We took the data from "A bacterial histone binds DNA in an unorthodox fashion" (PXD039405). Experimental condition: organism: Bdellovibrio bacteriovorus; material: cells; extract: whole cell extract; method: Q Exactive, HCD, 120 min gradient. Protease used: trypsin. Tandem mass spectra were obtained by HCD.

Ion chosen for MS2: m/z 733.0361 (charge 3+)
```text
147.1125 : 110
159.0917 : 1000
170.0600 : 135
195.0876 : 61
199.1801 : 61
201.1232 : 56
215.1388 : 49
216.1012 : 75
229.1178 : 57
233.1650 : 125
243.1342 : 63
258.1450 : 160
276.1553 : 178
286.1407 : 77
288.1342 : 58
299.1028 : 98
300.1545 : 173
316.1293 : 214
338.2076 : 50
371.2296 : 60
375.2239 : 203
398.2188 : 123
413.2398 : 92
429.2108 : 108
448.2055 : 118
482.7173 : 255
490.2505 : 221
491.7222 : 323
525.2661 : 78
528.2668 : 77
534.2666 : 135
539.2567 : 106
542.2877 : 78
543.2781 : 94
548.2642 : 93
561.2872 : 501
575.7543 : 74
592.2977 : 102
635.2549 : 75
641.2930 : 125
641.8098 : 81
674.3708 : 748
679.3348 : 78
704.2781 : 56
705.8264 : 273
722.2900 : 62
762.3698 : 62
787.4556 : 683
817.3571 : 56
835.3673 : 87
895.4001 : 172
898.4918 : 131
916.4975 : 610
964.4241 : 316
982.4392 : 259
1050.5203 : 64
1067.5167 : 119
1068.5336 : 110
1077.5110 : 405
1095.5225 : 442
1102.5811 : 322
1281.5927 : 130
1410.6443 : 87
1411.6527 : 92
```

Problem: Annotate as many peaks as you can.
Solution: y1 147.11; imm(W) 159.09; int. HG 195.09; int. SL 201.12; int. EI-28 215.14; int. VE 229.12; a2 233.17; int. EI 243.13; y2-18 258.15; y2 276.16; int. ADV 286.14; int. WE-28 288.13; int. LAD 300.15; int. WE 316.13; y3 375.22; b3 398.22; int. ILAD 413.24; int. LWE 429.21; b8^2+ 448.21; b9-18^2+ 482.72; y4 490.25; b9^2+ 491.72; b10-18^2+ 539.26; y5-18 543.28; b10^2+ 548.26; y5 561.29; b5 592.30; y6 674.37; b6 679.33; b12^2+ 705.83; b13^2+ 762.37; y7 787.46; b8 895.40; y8-18 898.49; y8 916.50; b9-18 964.42; b9 982.44; b10-18 1077.51; b10 1095.52; y9 1102.58; b11 1281.59; b12 1410.64; b12 isotope 1411.65

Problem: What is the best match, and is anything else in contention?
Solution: FLHGHSTDSLWEILADVEK
Posterior probability: 0.99
Competing matches: n/a

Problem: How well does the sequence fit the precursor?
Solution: A theoretical m/z of 733.0357 puts the error at +0.6 ppm.